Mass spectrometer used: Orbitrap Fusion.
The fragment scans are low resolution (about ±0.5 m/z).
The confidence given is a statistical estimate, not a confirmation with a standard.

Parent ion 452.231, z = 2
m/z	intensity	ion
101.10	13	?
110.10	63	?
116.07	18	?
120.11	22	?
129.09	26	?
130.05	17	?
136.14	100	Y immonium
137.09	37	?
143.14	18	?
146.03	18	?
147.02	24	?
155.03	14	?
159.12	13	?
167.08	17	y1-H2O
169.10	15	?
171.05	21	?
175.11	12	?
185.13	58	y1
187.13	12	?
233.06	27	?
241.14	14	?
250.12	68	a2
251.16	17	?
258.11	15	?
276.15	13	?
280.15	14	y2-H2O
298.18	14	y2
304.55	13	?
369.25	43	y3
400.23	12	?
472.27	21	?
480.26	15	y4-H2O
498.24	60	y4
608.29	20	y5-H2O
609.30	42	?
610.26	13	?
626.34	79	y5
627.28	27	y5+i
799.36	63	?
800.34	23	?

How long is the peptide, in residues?
The peptide has 7 residues.

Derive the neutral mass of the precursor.
Mass (neutral) 902.447 Da, computed as (m/z − 1.00728) × 2.

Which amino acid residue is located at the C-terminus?
Arginine, R.

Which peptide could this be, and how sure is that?
NYQEALR[+10.0083]
Probability: 99%

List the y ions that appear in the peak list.
y1, y2, y3, y4 and y5.

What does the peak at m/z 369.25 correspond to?
For m/z 369.25, the assignment is y3: the last 3 residues (ALR), charge 1+.